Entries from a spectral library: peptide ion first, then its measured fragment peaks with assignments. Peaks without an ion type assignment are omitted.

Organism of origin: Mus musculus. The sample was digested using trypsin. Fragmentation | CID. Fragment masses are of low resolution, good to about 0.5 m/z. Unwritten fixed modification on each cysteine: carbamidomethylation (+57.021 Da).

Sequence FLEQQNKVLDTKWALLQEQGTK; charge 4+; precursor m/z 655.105
233.23,174 "a2";
261.19,129 "b2";
390.20,40 "b3";
402.50,81 "y7++";
416.26,24 "y4-NH3";
433.28,94 "y4";
494.56,110 "b8++ or y9++";
518.22,25 "b4";
562.30,223 "y5";
563.23,71 "y5 13C";
629.28,65 "b5-NH3";
672.41,43 "y6-H2O";
690.34,433 "y6";
691.37,126 "y6 13C";
702.21,160 "y12++";
759.71,241 "y13++";
760.36,110 "b6";
786.89,1000 "y20+++";
803.49,152 "y7";
804.44,59 "y7 13C";
816.25,396 "y14++ or b13++";
824.53,125 "b21+++ or y21+++";
851.55,98 "b14++";
888.54,42 "b7";
908.34,304 "b15++";
916.56,66 "y8";
987.61,83 "y9";
1173.60,32 "y10";
1174.58,28 "y10 13C"
Assignment confidence: 0.99

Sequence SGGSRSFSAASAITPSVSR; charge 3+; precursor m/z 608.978
262.09,33 "y2";
448.21,55 "y4";
459.33,35 "y9++";
489.38,104 "b11-H2O++";
534.00,400 "b12++";
545.26,1000 "y5";
546.24,311 "y5 13C";
581.50,212 "b13-H2O++";
590.49,520 "b13++";
641.05,549 "b14++";
646.34,902 "y6";
647.29,328 "y6 13C";
759.44,631 "y7";
760.39,348 "y7 13C";
830.49,88 "y8";
831.34,33 "y8 13C";
837.53,45 "b9";
917.55,52 "y9";
918.42,23 "y9 13C";
995.45,21 "b11";
1066.51,80 "b12";
1067.62,34 "b12 13C"
Assignment confidence: 0.99

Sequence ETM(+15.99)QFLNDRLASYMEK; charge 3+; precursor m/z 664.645
276.18,48 "y2";
360.20,134 "b3-H2O";
361.16,19 "b3-H2O 13C";
407.21,22 "y3";
488.23,306 "b4-H2O";
499.44,131 "y8++";
556.79,165 "y9++";
567.47,212 "b9-H2O++";
570.27,59 "y4";
571.23,21 "y4 13C";
588.25,229 "y14+++";
614.03,1000 "y10++";
623.98,194 "b10-H2O++";
635.25,643 "b5-H2O";
657.28,133 "y5";
658.34,40 "y5 13C";
670.69,650 "y11++";
728.36,253 "y6";
729.39,91 "y6 13C";
743.88,478 "y12++";
748.36,235 "b6-H2O";
749.30,88 "b6-H2O 13C";
808.15,512 "y13++";
841.43,97 "y7";
842.47,45 "y7 13C";
862.37,27 "b7-H2O";
881.72,93 "y14++";
1133.57,89 "b9-H2O";
1134.61,48 "b9-H2O 13C"
Assignment confidence: 0.99

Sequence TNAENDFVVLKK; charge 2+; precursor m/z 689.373
216.14,165 "b2";
257.31,48 "y2-H2O";
275.30,168 "y2";
287.22,141 "b3";
371.22,60 "y3-NH3";
388.32,387 "y3";
399.20,61 "b4-NH3";
416.27,105 "b4";
481.97,65 "y8++";
487.37,431 "y4";
488.29,100 "y4 13C";
512.20,85 "b5-H2O";
530.20,123 "b5";
546.49,51 "y9++";
582.00,619 "y10++";
586.33,230 "y5";
587.40,83 "y5 13C";
627.25,105 "b6-H2O";
639.14,182 "y11++";
645.22,374 "b6";
646.23,67 "b6 13C";
733.44,1000 "y6";
734.51,331 "y6 13C";
774.31,49 "b7-H2O";
775.28,71 "b7-NH3";
848.52,254 "y7";
849.59,81 "y7 13C";
873.42,54 "b8-H2O";
874.36,107 "b8-NH3";
891.41,106 "b8";
945.54,121 "y8-NH3";
946.47,65 "y8-NH3 13C";
962.60,702 "y8";
963.62,242 "y8 13C";
973.48,103 "b9-NH3";
974.45,52 "b9-NH3 13C";
990.39,78 "b9";
991.47,56 "b9 13C";
1073.59,64 "y9-H2O";
1074.61,72 "y9-NH3";
1085.52,93 "b10-H2O";
1091.62,375 "y9";
1092.63,249 "y9 13C";
1103.60,95 "b10";
1145.67,90 "y10-NH3";
1162.66,553 "y10";
1163.66,218 "y10 13C";
1231.62,55 "b11"
Assignment confidence: 0.99

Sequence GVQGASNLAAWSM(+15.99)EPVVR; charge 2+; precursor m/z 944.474
470.35,315 "y4";
599.22,180 "y5";
709.23,64 "b8-H2O";
727.31,80 "b8";
746.37,128 "y6";
781.23,148 "b9-NH3";
782.13,60 "b9-NH3 13C";
798.36,111 "b9";
833.37,1000 "y7";
834.42,176 "y7 13C";
869.27,310 "b10";
1019.45,463 "y8";
1027.45,78 "a11";
1037.65,65 "b11-H2O";
1038.56,125 "b11-NH3";
1055.43,288 "b11";
1056.55,204 "b11 13C";
1090.55,454 "y9";
1091.58,245 "y9 13C";
1125.54,85 "b12-NH3";
1161.51,443 "y10";
1162.56,75 "y10 13C";
1271.69,72 "b13-H2O";
1274.70,164 "y11";
1275.68,76 "y11 13C";
1388.66,119 "y12";
1418.55,356 "b14";
1419.62,100 "b14 13C";
1475.71,78 "y13";
1713.68,273 "b17";
1714.76,196 "b17 13C"
Assignment confidence: 0.99